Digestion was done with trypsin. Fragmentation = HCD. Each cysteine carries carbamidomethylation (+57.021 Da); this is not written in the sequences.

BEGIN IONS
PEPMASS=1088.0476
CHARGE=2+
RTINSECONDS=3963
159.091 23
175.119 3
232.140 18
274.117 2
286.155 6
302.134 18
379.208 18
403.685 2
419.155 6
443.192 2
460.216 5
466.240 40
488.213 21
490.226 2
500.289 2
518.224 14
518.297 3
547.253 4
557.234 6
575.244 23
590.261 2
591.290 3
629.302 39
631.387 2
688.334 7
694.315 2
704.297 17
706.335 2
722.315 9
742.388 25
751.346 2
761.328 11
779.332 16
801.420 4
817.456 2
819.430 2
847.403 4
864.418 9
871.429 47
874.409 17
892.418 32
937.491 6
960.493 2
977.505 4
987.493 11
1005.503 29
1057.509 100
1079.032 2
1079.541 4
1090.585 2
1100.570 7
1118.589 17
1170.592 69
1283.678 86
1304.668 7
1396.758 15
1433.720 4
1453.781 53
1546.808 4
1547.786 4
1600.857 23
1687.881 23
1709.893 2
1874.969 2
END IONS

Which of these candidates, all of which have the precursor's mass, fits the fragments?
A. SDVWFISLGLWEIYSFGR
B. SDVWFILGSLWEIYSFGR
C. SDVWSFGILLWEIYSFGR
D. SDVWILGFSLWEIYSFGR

Best fit: C

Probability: 99%
Peak annotations:
m/z 159.091: Imm-W
m/z 175.119: y1
m/z 232.140: y2
m/z 274.117: int(WS)
m/z 286.155: int(VW)
m/z 302.134: b3
m/z 379.208: y3
m/z 460.216: a4
m/z 466.240: y4
m/z 488.213: b4
m/z 547.253: a5
m/z 557.234: b5-H2O
m/z 575.244: b5
m/z 629.302: y5
m/z 694.315: a6
m/z 704.297: b6-H2O
m/z 722.315: b6
m/z 742.388: y6
m/z 761.328: b7-H2O
m/z 779.332: b7
m/z 864.418: a8
m/z 871.429: y7
m/z 874.409: b8-H2O
m/z 892.418: b8
m/z 937.491: y15^2
m/z 977.505: a9
m/z 987.493: b9-H2O
m/z 1005.503: b9
m/z 1057.509: y8
m/z 1079.541: p-NH3^2
m/z 1090.585: a10
m/z 1100.570: b10-H2O
m/z 1118.589: b10
m/z 1170.592: y9
m/z 1283.678: y10
m/z 1304.668: b11
m/z 1396.758: y11
m/z 1433.720: b12
m/z 1453.781: y12
m/z 1600.857: y13
m/z 1687.881: y14